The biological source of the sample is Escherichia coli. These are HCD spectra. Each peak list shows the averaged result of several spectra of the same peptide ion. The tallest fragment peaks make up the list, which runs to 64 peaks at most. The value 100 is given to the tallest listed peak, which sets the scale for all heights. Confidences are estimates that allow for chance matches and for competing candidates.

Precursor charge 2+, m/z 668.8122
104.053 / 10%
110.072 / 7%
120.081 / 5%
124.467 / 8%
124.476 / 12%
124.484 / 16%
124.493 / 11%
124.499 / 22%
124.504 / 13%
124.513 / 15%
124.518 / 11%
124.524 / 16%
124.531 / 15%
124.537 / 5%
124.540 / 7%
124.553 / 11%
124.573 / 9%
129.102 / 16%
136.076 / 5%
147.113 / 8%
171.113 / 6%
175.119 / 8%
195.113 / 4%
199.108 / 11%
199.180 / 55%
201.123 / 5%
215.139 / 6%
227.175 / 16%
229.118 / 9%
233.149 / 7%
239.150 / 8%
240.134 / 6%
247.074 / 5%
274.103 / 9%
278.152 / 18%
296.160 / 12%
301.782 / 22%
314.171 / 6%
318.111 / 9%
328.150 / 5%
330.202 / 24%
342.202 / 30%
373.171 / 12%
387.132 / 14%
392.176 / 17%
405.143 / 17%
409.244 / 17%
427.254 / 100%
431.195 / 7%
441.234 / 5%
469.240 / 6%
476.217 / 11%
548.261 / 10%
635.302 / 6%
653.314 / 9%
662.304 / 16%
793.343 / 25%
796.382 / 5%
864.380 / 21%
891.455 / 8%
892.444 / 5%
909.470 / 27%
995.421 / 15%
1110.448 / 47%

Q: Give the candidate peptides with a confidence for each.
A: IIDMAMNGVGC(cam)R (0.99)

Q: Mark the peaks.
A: imm(M) 104.05 | y1 175.12 | a2 199.18 | b2 227.18 | DMA internal 318.11 | b3 342.20 | IDMA internal 431.20 | y5 548.26 | y6 662.30 | y7 793.34 | y8 864.38 | y9 995.42 | y10 1110.45

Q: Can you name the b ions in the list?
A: b2 and b3.

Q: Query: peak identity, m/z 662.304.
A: The peak at m/z 662.304 comes from y6, that is, the last 6 residues (NGVGCR), charge 1+.

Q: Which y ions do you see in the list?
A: y1, y5, y6, y7, y8, y9 and y10.